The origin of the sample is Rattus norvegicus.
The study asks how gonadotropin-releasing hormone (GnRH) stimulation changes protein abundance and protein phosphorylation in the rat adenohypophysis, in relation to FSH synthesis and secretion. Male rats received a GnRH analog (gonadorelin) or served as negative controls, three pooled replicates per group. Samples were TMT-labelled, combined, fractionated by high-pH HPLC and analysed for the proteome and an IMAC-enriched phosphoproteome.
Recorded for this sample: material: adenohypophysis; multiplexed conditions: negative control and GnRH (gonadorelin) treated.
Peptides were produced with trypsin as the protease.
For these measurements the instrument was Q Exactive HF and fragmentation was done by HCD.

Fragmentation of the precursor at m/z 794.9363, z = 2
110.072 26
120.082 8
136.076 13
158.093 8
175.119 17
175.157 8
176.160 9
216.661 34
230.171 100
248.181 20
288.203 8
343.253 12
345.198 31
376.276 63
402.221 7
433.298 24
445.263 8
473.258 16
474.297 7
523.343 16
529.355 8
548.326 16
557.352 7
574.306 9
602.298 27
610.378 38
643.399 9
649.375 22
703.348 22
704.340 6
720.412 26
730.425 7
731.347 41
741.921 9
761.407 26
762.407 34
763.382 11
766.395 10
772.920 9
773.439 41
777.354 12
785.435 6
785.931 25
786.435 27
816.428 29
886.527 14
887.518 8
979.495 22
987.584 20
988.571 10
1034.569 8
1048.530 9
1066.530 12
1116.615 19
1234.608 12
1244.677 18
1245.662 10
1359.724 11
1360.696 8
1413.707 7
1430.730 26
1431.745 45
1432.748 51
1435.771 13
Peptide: (+229.16)-DGAETLYSFK(+229.16)
Match confidence: high
Competing matches: n/a
Molecular formula: C67[13C]8H115N13[15N]2O22 | Precursor error: +1.9 ppm | Explained intensity: 48% | Bonds covered: 9 of 9 | Precursor neutral mass: 1587.858 Da | Residues the ladder does not order: none
Peak identities: 120.082 (F immonium), 136.076 (Y immonium), 230.171 (tag ion), 345.198 (b(1)), 376.276 (y(1)), 402.221 (b(2)), 445.263 (a(3)), 473.258 (b(3)), 523.343 (y(2)), 574.306 (a(4)), 602.298 (b(4)), 610.378 (y(3)), 703.348 (b(5)), 773.439 (y(4)), 785.931 (p-18(2+)), 786.435 (p-18(2+) isotope), 816.428 (b(6)), 886.527 (y(5)), 979.495 (b(7)), 987.584 (y(6)), 1048.530 (b(8)-18), 1066.530 (b(8)), 1116.615 (y(7)), 1244.677 (y(9))